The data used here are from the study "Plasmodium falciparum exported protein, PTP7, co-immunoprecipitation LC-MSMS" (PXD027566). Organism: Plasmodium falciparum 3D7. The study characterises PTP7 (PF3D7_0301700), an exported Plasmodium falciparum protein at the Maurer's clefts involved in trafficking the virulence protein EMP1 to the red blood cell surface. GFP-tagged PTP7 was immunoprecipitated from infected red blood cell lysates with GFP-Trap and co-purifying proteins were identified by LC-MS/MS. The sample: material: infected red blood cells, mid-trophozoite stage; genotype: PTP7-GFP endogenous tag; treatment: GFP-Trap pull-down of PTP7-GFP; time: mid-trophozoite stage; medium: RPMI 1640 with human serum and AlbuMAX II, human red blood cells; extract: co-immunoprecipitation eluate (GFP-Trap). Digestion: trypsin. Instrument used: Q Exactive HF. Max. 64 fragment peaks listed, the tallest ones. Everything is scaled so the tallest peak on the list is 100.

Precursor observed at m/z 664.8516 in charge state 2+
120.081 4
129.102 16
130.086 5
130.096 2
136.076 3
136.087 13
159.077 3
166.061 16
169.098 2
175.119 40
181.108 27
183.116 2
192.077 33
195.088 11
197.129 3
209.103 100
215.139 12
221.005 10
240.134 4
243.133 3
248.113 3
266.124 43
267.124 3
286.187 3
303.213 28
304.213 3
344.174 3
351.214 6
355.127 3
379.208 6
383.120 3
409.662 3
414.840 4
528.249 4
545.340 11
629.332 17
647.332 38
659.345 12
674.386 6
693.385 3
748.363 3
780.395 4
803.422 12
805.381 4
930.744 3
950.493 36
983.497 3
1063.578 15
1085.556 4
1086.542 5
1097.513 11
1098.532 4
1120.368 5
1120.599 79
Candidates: {"AHGLFEEIEKR": 0.99}
PTMs: none | Chemical formula: C59H93N17O18 | Monoisotopic mass: 1327.6884 Da | Precursor error: +0.1 ppm | Bond coverage: 9 of 10 | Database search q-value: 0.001 | From protein: Uncharacterized protein (PF3D7_0702500, Q8IC42) | Protein positions: 93-103 | Protein's organism: Plasmodium falciparum | Observed mass: 1327.689 Da | Order not fixed by the main ion series: I8-E9
Peak identities:
ion	m/z
y1	175.119
y2	303.213
y4	545.340
y5	674.386
y6	803.422
y7	950.493
y8	1063.578
y9	1120.599
y10^2	629.332
b2	209.103
b3	266.124
b4	379.208
y2-NH3	286.187
b3-H2O	248.113
a2	181.108
a4	351.214
int. HG	195.088
int. EI-CO	215.139
int. EI	243.133
F immonium	120.081